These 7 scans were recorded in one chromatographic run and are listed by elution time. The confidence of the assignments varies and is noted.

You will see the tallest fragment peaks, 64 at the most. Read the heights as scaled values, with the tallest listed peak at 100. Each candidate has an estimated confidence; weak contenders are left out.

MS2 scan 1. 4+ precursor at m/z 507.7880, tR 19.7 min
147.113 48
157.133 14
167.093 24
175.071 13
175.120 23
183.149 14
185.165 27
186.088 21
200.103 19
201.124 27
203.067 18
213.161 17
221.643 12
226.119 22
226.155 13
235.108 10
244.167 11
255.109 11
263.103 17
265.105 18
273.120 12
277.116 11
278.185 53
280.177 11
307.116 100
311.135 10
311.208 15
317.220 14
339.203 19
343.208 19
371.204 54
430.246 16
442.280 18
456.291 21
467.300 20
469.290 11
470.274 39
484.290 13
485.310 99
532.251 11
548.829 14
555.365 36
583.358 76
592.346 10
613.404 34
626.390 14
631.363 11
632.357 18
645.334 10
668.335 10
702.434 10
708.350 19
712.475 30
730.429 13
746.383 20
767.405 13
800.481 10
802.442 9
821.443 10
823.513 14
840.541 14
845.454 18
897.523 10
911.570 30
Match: VDRVLFDSGQAQVKPAGLK
Estimated probability: 99%
Mods: none | Calculated mass: 2027.1164 Da | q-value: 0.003 | Precursor neutral mass: 2027.123 Da | Specificity: one end was not made by the enzyme
Assignments:
147.113 48 y1
157.133 14 ?
167.093 24 ?
175.071 13 ?
175.120 23 ?
183.149 14 ?
185.165 27 ?
186.088 21 ?
200.103 19 ?
201.124 27 ?
203.067 18 ?
213.161 17 ?
221.643 12 ?
226.119 22 internal-PAG
226.155 13 ?
235.108 10 ?
244.167 11 ?
255.109 11 internal-SGQ-H2O
263.103 17 ?
265.105 18 ?
273.120 12 internal-SGQ
277.116 11 ?
278.185 53 ?
280.177 11 ?
307.116 100 ?
311.135 10 ?
311.208 15 ?
317.220 14 y3
339.203 19 internal-PAGL
343.208 19 a3
371.204 54 b3
430.246 16 ?
442.280 18 a4
456.291 21 y9++
467.300 20 ?
469.290 11 ?
470.274 39 b4
484.290 13 internal-DRVL
485.310 99 y5
532.251 11 ?
548.829 14 y11++
555.365 36 a5
583.358 76 b5
592.346 10 y12++
613.404 34 y6
626.390 14 ?
631.363 11 ?
632.357 18 ?
645.334 10 ?
668.335 10 ?
702.434 10 a6
708.350 19 ?
712.475 30 y7
730.429 13 b6
746.383 20 ?
767.405 13 ?
800.481 10 ?
802.442 9 ?
821.443 10 ?
823.513 14 y8-NH3
840.541 14 y8
845.454 18 b7
897.523 10 ?
911.570 30 y9

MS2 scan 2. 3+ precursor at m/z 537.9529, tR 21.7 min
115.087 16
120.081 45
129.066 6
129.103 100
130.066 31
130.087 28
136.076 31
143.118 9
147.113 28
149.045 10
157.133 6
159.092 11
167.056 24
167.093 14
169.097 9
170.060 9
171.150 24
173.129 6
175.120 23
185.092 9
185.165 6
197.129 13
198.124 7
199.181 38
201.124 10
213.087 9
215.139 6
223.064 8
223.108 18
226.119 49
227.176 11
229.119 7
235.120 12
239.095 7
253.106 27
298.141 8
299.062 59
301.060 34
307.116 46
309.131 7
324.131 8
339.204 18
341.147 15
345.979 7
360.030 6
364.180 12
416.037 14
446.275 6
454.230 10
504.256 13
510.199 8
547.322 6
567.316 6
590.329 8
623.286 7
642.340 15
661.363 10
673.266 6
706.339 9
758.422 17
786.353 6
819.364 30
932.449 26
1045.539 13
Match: ILDPQIIGEEH(+57.02)YK
Estimated probability: 70%
Precursor neutral mass: 1610.837 Da
Assignments:
115.087 16 ?
120.081 45 ?
129.066 6 ?
129.103 100 y1-H2O
130.066 31 ?
130.087 28 y1-NH3
136.076 31 imm. Y
143.118 9 ?
147.113 28 y1
149.045 10 ?
157.133 6 ?
159.092 11 ?
167.056 24 ?
167.093 14 ?
169.097 9 ?
170.060 9 ?
171.150 24 ?
173.129 6 ?
175.120 23 ?
185.092 9 ?
185.165 6 ?
197.129 13 ?
198.124 7 ?
199.181 38 a2
201.124 10 ?
213.087 9 ?
215.139 6 ?
223.064 8 ?
223.108 18 ?
226.119 49 ?
227.176 11 b2
229.119 7 ?
235.120 12 ?
239.095 7 ?
253.106 27 ?
298.141 8 ?
299.062 59 ?
301.060 34 ?
307.116 46 ?
309.131 7 ?
324.131 8 ?
339.204 18 internal-PQI
341.147 15 internal-DPQ
345.979 7 ?
360.030 6 ?
364.180 12 ?
416.037 14 ?
446.275 6 ?
454.230 10 internal-LDPQ
504.256 13 y3
510.199 8 internal-GEEH(+57.02)
547.322 6 ?
567.316 6 b5
590.329 8 ?
623.286 7 ?
642.340 15 ?
661.363 10 ?
673.266 6 ?
706.339 9 ?
758.422 17 ?
786.353 6 ?
819.364 30 y6
932.449 26 y7
1045.539 13 y8

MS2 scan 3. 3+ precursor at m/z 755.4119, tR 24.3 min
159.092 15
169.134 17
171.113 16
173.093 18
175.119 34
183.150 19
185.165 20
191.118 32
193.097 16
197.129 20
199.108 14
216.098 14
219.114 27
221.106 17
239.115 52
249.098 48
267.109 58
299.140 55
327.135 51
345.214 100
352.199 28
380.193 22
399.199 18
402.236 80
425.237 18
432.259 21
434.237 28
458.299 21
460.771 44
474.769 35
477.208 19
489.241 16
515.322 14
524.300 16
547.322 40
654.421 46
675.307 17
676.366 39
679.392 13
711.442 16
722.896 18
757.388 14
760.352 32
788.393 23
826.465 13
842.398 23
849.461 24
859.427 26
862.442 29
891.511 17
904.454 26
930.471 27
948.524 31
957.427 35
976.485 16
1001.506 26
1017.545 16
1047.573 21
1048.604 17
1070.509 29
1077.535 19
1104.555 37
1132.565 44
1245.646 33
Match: THLK(+57.02)GPTGVVIGYDDPVLPTK
Estimated probability: 35%
Precursor neutral mass: 2263.214 Da
Assignments:
159.092 15 ?
169.134 17 ?
171.113 16 ?
173.093 18 ?
175.119 34 ?
183.150 19 ?
185.165 20 ?
191.118 32 ?
193.097 16 ?
197.129 20 ?
199.108 14 ?
216.098 14 ?
219.114 27 ?
221.106 17 b2-H2O
239.115 52 b2
249.098 48 ?
267.109 58 ?
299.140 55 ?
327.135 51 ?
345.214 100 y3
352.199 28 b3
380.193 22 ?
399.199 18 ?
402.236 80 ?
425.237 18 b8++
432.259 21 ?
434.237 28 ?
458.299 21 y4
460.771 44 ?
474.769 35 b9++
477.208 19 ?
489.241 16 ?
515.322 14 ?
524.300 16 b10++
547.322 40 ?
654.421 46 y6
675.307 17 ?
676.366 39 ?
679.392 13 ?
711.442 16 ?
722.896 18 ?
757.388 14 ?
760.352 32 ?
788.393 23 ?
826.465 13 ?
842.398 23 ?
849.461 24 b8
859.427 26 ?
862.442 29 ?
891.511 17 ?
904.454 26 ?
930.471 27 ?
948.524 31 b9
957.427 35 ?
976.485 16 ?
1001.506 26 ?
1017.545 16 ?
1047.573 21 ?
1048.604 17 ?
1070.509 29 ?
1077.535 19 ?
1104.555 37 y10
1132.565 44 ?
1245.646 33 ?

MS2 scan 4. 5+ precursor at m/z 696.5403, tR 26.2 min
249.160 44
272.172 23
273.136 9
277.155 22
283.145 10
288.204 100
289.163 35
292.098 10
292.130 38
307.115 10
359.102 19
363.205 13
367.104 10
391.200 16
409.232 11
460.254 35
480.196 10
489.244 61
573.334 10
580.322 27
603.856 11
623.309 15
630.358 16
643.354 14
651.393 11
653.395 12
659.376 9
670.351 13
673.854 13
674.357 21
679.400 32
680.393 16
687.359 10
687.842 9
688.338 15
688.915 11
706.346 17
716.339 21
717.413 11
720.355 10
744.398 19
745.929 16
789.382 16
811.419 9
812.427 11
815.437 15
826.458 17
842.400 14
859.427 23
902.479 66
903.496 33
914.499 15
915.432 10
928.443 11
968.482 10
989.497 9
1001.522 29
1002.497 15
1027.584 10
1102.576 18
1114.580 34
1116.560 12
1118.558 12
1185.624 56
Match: RKHNHTDGLGEEGPN(+0.98)GEGKPVNFFDNGIGDIR as its M+1 isotope
Estimated probability: 60%
Alternative assignments: RKHNHTDGLGEEGPNGEGKPVN(+0.98)FFDNGIGDIR as its M+1 isotope 15%; RKHNHTDGLGEEGPNGEGKPVNFFDNGIGDIR as its M+2 isotope 10%
Either deamidation, or the instrument picked a heavier isotope.
Precursor neutral mass: 3477.665 Da (M+1 peak)
Assignments for the first candidate:
249.160 44 ?
272.172 23 ?
273.136 9 ?
277.155 22 ?
283.145 10 ?
288.204 100 y2
289.163 35 ?
292.098 10 ?
292.130 38 ?
307.115 10 ?
359.102 19 ?
363.205 13 ?
367.104 10 ?
391.200 16 ?
409.232 11 ?
460.254 35 y4
480.196 10 ?
489.244 61 ?
573.334 10 y5
580.322 27 ?
603.856 11 ?
623.309 15 b11++
630.358 16 y6
643.354 14 ?
651.393 11 ?
653.395 12 ?
659.376 9 ?
670.351 13 ?
673.854 13 ?
674.357 21 ?
679.400 32 ?
680.393 16 ?
687.359 10 ?
687.842 9 ?
688.338 15 ?
688.915 11 ?
706.346 17 ?
716.339 21 b13++
717.413 11 ?
720.355 10 ?
744.398 19 y7
745.929 16 ?
789.382 16 ?
811.419 9 ?
812.427 11 ?
815.437 15 ?
826.458 17 ?
842.400 14 y8-NH3
859.427 23 y8
902.479 66 ?
903.496 33 ?
914.499 15 ?
915.432 10 ?
928.443 11 b8-H2O
968.482 10 ?
989.497 9 ?
1001.522 29 ?
1002.497 15 ?
1027.584 10 ?
1102.576 18 ?
1114.580 34 ?
1116.560 12 b10
1118.558 12 ?
1185.624 56 ?

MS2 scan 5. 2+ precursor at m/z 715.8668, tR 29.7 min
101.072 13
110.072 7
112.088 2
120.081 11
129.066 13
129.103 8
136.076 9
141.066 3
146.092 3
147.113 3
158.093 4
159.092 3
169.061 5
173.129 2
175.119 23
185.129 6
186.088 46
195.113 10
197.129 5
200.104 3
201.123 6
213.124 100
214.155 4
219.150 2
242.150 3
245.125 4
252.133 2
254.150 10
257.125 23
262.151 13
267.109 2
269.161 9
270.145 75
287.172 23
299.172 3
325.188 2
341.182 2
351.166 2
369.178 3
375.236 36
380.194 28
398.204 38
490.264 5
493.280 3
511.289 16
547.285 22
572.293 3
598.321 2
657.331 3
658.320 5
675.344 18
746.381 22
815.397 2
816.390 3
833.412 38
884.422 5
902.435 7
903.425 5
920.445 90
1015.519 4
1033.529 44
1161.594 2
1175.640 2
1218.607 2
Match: (+27.99)-LAGQLSSAQGDLSR
Estimated probability: 85%
Mods: formylation on the N-terminus | Calculated mass: 1429.7161 Da | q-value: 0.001 | Precursor neutral mass: 1429.719 Da
Assignments:
101.072 13 imm. Q
110.072 7 ?
112.088 2 imm. R-NH3
120.081 11 ?
129.066 13 internal-AG
129.103 8 ?
136.076 9 ?
141.066 3 ?
146.092 3 ?
147.113 3 ?
158.093 4 y1-NH3
159.092 3 ?
169.061 5 ?
173.129 2 internal-LS-CO
175.119 23 y1
185.129 6 a2
186.088 46 internal-GQ
195.113 10 b2-H2O
197.129 5 ?
200.104 3 internal-AQ
201.123 6 internal-LS
213.124 100 b2
214.155 4 ?
219.150 2 ?
242.150 3 a3
245.125 4 y2-NH3
252.133 2 b3-H2O
254.150 10 ?
257.125 23 internal-AGQ
262.151 13 y2
267.109 2 ?
269.161 9 ?
270.145 75 b3
287.172 23 ?
299.172 3 internal-GQL
325.188 2 ?
341.182 2 ?
351.166 2 ?
369.178 3 ?
375.236 36 y3
380.194 28 b4-H2O
398.204 38 b4
490.264 5 y4
493.280 3 b5-H2O
511.289 16 b5
547.285 22 y5
572.293 3 y11-H2O++
598.321 2 b6
657.331 3 y6-H2O
658.320 5 y6-NH3
675.344 18 y6
746.381 22 y7
815.397 2 y8-H2O
816.390 3 y8-NH3
833.412 38 y8
884.422 5 ?
902.435 7 y9-H2O
903.425 5 y9-NH3
920.445 90 y9
1015.519 4 y10-H2O
1033.529 44 y10
1161.594 2 y11
1175.640 2 ?
1218.607 2 y12

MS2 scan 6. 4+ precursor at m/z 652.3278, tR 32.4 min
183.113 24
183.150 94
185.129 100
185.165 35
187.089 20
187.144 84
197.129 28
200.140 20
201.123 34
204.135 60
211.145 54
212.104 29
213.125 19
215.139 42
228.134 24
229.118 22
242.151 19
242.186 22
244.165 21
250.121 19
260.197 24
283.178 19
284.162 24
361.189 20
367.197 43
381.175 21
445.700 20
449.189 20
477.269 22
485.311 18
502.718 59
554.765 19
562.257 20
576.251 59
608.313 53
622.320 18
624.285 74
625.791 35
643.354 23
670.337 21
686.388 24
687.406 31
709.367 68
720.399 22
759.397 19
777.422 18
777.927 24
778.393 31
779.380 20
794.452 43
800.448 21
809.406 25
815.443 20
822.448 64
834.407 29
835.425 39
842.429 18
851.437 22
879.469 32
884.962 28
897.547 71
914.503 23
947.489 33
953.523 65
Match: M(+15.99)LYAFHE(-18.01)NFVLPLSHDEVVYGK
Estimated probability: 30%
Precursor neutral mass: 2605.282 Da
Assignments:
183.113 24 ?
183.150 94 ?
185.129 100 ?
185.165 35 ?
187.089 20 ?
187.144 84 ?
197.129 28 b2-CH4SO
200.140 20 ?
201.123 34 ?
204.135 60 y2
211.145 54 ?
212.104 29 ?
213.125 19 ?
215.139 42 ?
228.134 24 ?
229.118 22 ?
242.151 19 ?
242.186 22 ?
244.165 21 ?
250.121 19 ?
260.197 24 ?
283.178 19 ?
284.162 24 ?
361.189 20 internal-NFV
367.197 43 y3
381.175 21 b6-H2O++
445.700 20 b7++
449.189 20 ?
477.269 22 ?
485.311 18 ?
502.718 59 b8++
554.765 19 ?
562.257 20 ?
576.251 59 b9++
608.313 53 ?
622.320 18 y11++
624.285 74 b5-H2O
625.791 35 b10++
643.354 23 ?
670.337 21 y12-NH3++
686.388 24 ?
687.406 31 ?
709.367 68 ?
720.399 22 ?
759.397 19 ?
777.422 18 ?
777.927 24 ?
778.393 31 b13-H2O++
779.380 20 ?
794.452 43 ?
800.448 21 ?
809.406 25 y7
815.443 20 ?
822.448 64 ?
834.407 29 ?
835.425 39 ?
842.429 18 ?
851.437 22 ?
879.469 32 ?
884.962 28 ?
897.547 71 ?
914.503 23 ?
947.489 33 ?
953.523 65 ?

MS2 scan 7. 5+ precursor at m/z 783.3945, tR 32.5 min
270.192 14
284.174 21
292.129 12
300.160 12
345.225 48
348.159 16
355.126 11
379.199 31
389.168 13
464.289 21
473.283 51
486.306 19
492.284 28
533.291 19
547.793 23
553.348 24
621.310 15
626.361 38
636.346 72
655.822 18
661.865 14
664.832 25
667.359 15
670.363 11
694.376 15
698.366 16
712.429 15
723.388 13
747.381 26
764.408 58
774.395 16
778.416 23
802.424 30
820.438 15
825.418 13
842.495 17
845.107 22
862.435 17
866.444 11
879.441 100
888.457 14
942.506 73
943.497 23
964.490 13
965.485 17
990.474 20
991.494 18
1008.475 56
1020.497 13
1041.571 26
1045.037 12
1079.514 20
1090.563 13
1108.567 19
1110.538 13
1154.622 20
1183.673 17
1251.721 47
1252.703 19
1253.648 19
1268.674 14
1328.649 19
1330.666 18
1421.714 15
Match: LRPYVNVHDM(+15.99)SPPIDELRALAEQGNAEDQYQLGR as its M+2 isotope
Estimated probability: 85%
Mods: oxidation on M10 | Calculated mass: 3909.9068 Da | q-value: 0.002 | Precursor neutral mass: 3911.936 Da (M+2 peak)
Assignments:
270.192 14 b2
284.174 21 ?
292.129 12 internal-QY
300.160 12 ?
345.225 48 y3
348.159 16 ?
355.126 11 ?
379.199 31 ?
389.168 13 ?
464.289 21 ?
473.283 51 y4
486.306 19 ?
492.284 28 ?
533.291 19 ?
547.793 23 b9++
553.348 24 ?
621.310 15 b10++
626.361 38 ?
636.346 72 y5
655.822 18 b11-H2O++
661.865 14 ?
664.832 25 b11++
667.359 15 ?
670.363 11 ?
694.376 15 ?
698.366 16 ?
712.429 15 ?
723.388 13 ?
747.381 26 y6-NH3
764.408 58 y6
774.395 16 ?
778.416 23 b20+++
802.424 30 ?
820.438 15 ?
825.418 13 ?
842.495 17 b7
845.107 22 b22+++
862.435 17 ?
866.444 11 ?
879.441 100 y7
888.457 14 ?
942.506 73 ?
943.497 23 ?
964.490 13 ?
965.485 17 ?
990.474 20 y8-H2O
991.494 18 ?
1008.475 56 y8
1020.497 13 ?
1041.571 26 ?
1045.037 12 ?
1079.514 20 y9
1090.563 13 ?
1108.567 19 ?
1110.538 13 ?
1154.622 20 ?
1183.673 17 ?
1251.721 47 ?
1252.703 19 ?
1253.648 19 ?
1268.674 14 ?
1328.649 19 b11
1330.666 18 ?
1421.714 15 ?

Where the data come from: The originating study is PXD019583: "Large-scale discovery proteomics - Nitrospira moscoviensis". Taxon: Nitrospira moscoviensis. The sample: strain: M-1; genome: NZ_CP011801.1; material: cells; medium: NOB mineral salts medium with nitrite; setting: membrane bioreactor, steady state; extract: membrane protein fraction (DDM solubilised). Proteolysis was carried out with trypsin. The instrument used was Q Exactive.